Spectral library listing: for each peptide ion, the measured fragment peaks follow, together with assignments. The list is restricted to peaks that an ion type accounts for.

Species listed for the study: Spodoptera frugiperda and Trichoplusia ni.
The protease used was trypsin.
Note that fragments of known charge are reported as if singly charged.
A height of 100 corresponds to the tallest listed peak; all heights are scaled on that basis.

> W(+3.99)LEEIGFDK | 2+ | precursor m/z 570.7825
120.081 92 imm(F)
129.102 78 y1-H2O
130.086 55 y1-NH3
147.113 81 y1
159.092 83 imm(W)
163.087 38 a1
171.113 14 internal IG
215.139 27 internal LE-CO
243.134 23 internal LE
244.129 14 y2-H2O
262.140 66 y2
276.171 100 a2
286.158 45 b2-H2O
304.166 34 b2
354.165 10 internal LEE-H2O
372.178 16 internal LEE
409.208 33 y3
415.198 19 b3-H2O
433.208 19 b3
466.230 62 y4
544.239 31 b4-H2O
579.314 38 y5
690.348 11 y6-H2O
708.357 24 y6
714.346 22 b6-H2O
819.390 22 y7-H2O
837.397 49 y7
950.484 15 y8
Match confidence: 90%

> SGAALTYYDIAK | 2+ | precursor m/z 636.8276
129.103 60 y1-H2O
130.087 27 y1-NH3
136.076 81 imm(Y)
145.061 52 b2
147.113 57 y1
201.124 68 y2-NH3
216.098 100 b3
218.151 21 y2
287.135 34 b4
331.234 18 y3
392.182 12 internal YDI
442.160 19 internal YYD
446.261 12 y4
543.209 17 internal TYYD
609.329 13 y5
772.388 16 y6
873.435 32 y7
Match confidence: 99%

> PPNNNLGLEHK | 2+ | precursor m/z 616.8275
110.072 100 imm(H)
129.102 33 y1-H2O
130.086 16 y1-NH3
147.113 23 y1
266.161 25 y2-H2O
284.172 31 y2
309.156 6 b3
395.205 7 y3-H2O
537.240 7 b5
583.320 9 y5
650.327 6 b6
707.355 5 b7
792.434 9 y7-H2O
820.433 10 b8
921.481 7 a9
924.490 6 y8
932.448 8 b9-NH3
949.472 22 b9
1038.533 10 y9
1086.532 7 b10
1135.590 22 y10
1232.638 25 precursor
Match confidence: 90%

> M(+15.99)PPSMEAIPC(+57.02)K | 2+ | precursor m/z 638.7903
129.102 10 y1-H2O
130.086 7 y1-NH3
147.113 11 y1
181.097 21 b2-CH4SO
217.101 26 a2
245.096 5 b2
307.143 22 y2
332.127 4 internal MEA
386.184 5 y3-H2O
404.196 100 y3
413.183 4 internal PPSM
419.159 4 internal SMEA
445.173 6 internal PSME
516.212 19 internal PSMEA
516.746 4 y9 2+
517.279 4 y4
542.225 5 internal PPSME
613.263 8 internal PPSMEA
696.301 7 b7-CH4SO
717.357 4 y6
760.299 4 b7
809.386 15 b8-CH4SO
848.399 4 y7
873.378 3 b8
935.430 8 y8
1032.484 13 y9
Match confidence: 95%

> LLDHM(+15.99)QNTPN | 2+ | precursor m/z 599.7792
110.072 22 imm(H)
133.061 10 y1
199.107 3 internal TP
199.180 14 a2
212.103 3 y2-H2O
213.087 20 y2-NH3
225.099 4 internal DH-CO
227.175 3 b2
230.114 100 y2
253.093 4 internal DH
276.102 2 internal M(+15.99)Q
285.102 3 internal HM(+15.99)
331.161 5 y3
366.178 2 internal LDH
400.127 2 internal DHM(+15.99)
451.267 6 a4
479.261 8 b4
562.299 7 b5-CH4SO
626.298 5 b5
690.361 3 b6-CH4SO
754.354 3 b6
804.401 5 b7-CH4SO
868.400 8 b7
905.448 4 b8-CH4SO
951.433 4 b8-H2O
Match confidence: 99%